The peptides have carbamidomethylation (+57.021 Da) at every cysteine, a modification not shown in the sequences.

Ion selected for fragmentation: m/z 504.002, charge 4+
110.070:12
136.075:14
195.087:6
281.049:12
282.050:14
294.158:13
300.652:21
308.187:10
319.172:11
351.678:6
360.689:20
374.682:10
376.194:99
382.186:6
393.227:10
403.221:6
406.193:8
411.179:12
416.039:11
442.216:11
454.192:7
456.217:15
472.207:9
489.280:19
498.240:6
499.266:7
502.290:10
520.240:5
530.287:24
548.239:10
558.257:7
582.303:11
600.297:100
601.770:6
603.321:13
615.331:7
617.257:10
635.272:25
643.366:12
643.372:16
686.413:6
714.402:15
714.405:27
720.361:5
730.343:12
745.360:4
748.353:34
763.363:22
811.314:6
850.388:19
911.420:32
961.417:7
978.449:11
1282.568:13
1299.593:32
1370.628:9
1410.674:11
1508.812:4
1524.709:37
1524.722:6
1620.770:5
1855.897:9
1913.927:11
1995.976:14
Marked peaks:
ion	m/z
y(3)	319.172
y(4)	376.194
y(5)	489.280
y(6)	603.321
y(7)	763.363
y(7)(2+)	382.186
y(8)	850.388
y(9)	978.449
y(10)(2+)	558.257
y(11)(2+)	601.770
y(12)	1299.593
y(13)	1370.628
y(15)	1620.770
y(18)	1913.927
b(3)	294.158
b(4)	393.227
b(5)	530.287
b(6)	643.366
b(7)	714.405
b(11)(2+)	582.303
b(13)	1410.674
b(14)	1524.709
y(9)-NH3	961.417
y(12)-NH3	1282.568
b(18)-NH3(2+)	911.420
a(5)	502.290
a(7)	686.413
int GH	195.087
imm H	110.070
Proposed peptide: VGHVHLAPSHQSCNLGSGR (99%)
Modified residues: only the fixed ones | Formula: C83H133N31O26S | Calculated monoisotopic mass: 2011.9759 Da | Intensity explained: 51% | Cleavages seen: 15 of 18 | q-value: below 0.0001 | Source protein: Amine oxidase (IL4I1, A0A8D0TQD1) | Measured neutral mass: 2011.979 Da | Order not shown by the fragments: G2-H3, S17-R19

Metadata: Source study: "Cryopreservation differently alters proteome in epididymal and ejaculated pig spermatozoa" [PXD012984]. organism=Sus scrofa domesticus. Sample details: material: spermatozoa. Digestion was done with trypsin. Instrument: TripleTOF 5600.